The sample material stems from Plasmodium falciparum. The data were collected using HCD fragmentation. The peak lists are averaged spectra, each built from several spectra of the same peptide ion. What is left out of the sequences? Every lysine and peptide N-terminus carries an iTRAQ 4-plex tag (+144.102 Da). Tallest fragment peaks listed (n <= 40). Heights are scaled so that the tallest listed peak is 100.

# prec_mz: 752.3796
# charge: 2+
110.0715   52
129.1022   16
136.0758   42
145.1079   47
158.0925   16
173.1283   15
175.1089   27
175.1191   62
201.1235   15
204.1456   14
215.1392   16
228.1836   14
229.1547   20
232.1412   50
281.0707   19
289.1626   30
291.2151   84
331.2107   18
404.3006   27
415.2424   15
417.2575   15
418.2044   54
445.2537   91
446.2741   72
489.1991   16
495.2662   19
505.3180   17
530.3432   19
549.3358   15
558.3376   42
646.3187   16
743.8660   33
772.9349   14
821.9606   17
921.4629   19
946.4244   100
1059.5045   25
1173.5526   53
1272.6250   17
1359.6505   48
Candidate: SVNIGNEIDENR
Assignment confidence: secure
Mods: only the fixed ones | Elemental formula: C58[13C]3H102N19[15N]O24 | Calculated mass: 1502.7447 Da
Fragment matches: y8 = 946.42, b3 = 445.25, y1 = 175.12, y3 = 418.20, y10 = 1173.55, b1 = 232.14, cleaved tag = 145.11, b4 = 558.34, parent-17^2+ = 743.87, y2 = 289.16, y9 = 1059.50, a4 = 530.34, b2 = 331.21, y11 = 1272.63, y1-17 = 158.09, y5 = 646.32, a3 = 417.26, a1 = 204.15